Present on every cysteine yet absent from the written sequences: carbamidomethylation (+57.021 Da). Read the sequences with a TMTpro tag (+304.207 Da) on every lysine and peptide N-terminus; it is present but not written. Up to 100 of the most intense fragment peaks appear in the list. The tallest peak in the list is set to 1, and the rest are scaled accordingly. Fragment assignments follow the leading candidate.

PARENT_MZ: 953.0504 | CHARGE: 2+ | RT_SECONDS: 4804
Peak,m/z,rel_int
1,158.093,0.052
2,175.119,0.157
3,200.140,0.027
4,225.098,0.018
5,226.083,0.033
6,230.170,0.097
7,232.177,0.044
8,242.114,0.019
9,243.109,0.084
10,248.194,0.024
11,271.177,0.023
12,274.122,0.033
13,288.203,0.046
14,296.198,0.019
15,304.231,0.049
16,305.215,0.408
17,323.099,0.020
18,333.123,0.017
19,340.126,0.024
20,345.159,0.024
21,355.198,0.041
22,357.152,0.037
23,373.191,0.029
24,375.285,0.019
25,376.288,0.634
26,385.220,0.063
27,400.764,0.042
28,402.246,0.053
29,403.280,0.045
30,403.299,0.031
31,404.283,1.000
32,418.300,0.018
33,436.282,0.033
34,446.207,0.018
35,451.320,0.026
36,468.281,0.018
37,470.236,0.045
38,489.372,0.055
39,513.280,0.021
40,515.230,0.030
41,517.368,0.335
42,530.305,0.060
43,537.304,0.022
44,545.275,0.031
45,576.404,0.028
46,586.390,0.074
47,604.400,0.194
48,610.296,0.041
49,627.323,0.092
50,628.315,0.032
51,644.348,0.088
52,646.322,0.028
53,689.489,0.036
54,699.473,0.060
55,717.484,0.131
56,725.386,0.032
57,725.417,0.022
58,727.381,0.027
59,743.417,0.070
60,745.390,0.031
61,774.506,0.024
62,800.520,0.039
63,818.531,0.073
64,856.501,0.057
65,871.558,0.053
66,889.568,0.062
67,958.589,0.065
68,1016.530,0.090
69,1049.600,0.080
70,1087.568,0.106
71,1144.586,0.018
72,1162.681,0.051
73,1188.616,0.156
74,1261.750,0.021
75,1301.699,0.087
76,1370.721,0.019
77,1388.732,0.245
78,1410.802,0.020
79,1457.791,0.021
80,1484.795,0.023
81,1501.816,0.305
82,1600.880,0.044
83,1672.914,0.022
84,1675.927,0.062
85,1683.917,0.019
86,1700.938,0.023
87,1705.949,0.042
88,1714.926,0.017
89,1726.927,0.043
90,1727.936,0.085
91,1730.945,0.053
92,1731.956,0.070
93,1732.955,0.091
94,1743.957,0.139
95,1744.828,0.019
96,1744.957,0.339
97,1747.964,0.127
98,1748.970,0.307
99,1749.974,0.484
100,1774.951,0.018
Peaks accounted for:
175.119 → y1+
288.203 → y2+
402.246 → y3+
530.305 → y4+
644.348 → y5+
743.417 → y6+
856.501 → y7+
1016.530 → y8+
1087.568 → y9+
1188.616 → y10+
1301.699 → y11+
1388.732 → y12+
1501.816 → y13+
404.283 → b1+
517.368 → b2+
604.400 → b3+
717.484 → b4+
818.531 → b5+
889.568 → b6+
1049.600 → b7+
1162.681 → b8+
1261.750 → b9+
158.093 → y1-NH3+
271.177 → y2-NH3+
385.220 → y3-NH3+
513.280 → y4-NH3+
627.323 → y5-NH3+
1370.721 → y12-H2O+
1484.795 → y13-NH3+
586.390 → b3-H2O+
699.473 → b4-H2O+
800.520 → b5-H2O+
871.558 → b6-H2O+
1600.880 → b12-NH3+
376.288 → a1+
489.372 → a2+
576.404 → a3+
689.489 → a4+
243.109 → NQ internal
274.122 → CL internal
333.123 → TAC internal
345.159 → ACL internal
357.152 → NQN internal
373.191 → CLV internal
446.207 → LTAC internal
470.236 → NQNL internal
305.215 → tag ion
Possible peptides:
1) VISLTACLVNQNLR [very high, 99%]
Mods: only the fixed ones
Molecular formula: C76[13C]7H146N22[15N]2O24S
Mass error: +1.3 ppm
Share of listed intensity explained: 64%
Bond coverage: 13 of 13
Measured neutral mass: 1904.086 Da
Order taken from the database: none

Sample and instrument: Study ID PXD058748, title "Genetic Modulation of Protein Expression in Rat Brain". organism=Rattus norvegicus. Sample conditions: material: whole brain. The proteins were cleaved with trypsin. The peptide ions were fragmented by HCD; the mass spectrometer was Orbitrap Fusion.